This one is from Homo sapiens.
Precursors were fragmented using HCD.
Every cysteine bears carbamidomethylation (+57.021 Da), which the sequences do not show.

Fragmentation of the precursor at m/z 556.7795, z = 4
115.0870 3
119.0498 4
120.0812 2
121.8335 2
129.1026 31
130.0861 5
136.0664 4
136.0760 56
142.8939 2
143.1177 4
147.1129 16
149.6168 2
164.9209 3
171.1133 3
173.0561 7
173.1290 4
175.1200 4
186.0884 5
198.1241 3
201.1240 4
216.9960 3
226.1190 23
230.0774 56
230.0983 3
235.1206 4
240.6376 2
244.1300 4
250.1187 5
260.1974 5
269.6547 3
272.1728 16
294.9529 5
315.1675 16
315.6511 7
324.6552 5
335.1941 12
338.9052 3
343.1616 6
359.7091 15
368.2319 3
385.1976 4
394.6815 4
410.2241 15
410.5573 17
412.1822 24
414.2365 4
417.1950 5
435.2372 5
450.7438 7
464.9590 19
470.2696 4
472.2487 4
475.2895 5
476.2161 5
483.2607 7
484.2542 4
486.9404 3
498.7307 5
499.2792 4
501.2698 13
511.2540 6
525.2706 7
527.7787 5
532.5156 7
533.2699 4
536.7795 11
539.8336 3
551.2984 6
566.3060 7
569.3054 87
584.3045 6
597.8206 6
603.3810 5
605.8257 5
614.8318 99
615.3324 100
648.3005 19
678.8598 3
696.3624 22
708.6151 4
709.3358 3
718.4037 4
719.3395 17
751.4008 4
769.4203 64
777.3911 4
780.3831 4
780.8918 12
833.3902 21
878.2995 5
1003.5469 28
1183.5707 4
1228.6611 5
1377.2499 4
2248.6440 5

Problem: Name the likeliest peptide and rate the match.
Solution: KLGDSM[Oxidation]ANYPQGLDDKTNIK (0.99)

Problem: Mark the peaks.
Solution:
y11²⁺ iso1: 615.3324
y11²⁺: 614.8318
immonium Y: 136.0760
y1-H2O: 129.1026
y9: 1003.5469
y12²⁺: 696.3624
b8: 833.3902
b6: 648.3005
b7: 719.3395
y11³⁺ iso1: 410.5573
y1: 147.1129
y6²⁺: 359.7091
y11³⁺: 410.2241
b5: 501.2698
b6-H2O²⁺: 315.6511
y10²⁺: 566.3060
b5-H2O: 483.2607
internal PQGLD: 511.2540
b6-CH4SO: 584.3045
b6²⁺: 324.6552
y4: 475.2895
y5: 603.3810
b8²⁺: 417.1950
y11-H2O²⁺: 605.8257
y11: 1228.6611
y1-NH3: 130.0861
b9²⁺: 498.7307
y2: 260.1974
y14-NH3²⁺: 780.3831
y6: 718.4037
b4: 414.2365

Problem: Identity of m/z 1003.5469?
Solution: Peak m/z 1003.5469 -> y9: the last 9 residues (GLDDKTNIK), charge 1+.

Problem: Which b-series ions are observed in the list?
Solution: b4, b5, b6, b7, b8 and b9.

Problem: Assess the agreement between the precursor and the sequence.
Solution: theoretical_mz=556.7783; error=+2.1 ppm.

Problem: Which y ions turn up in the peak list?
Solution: y1, y2, y4, y5, y6, y9, y10, y11 and y12.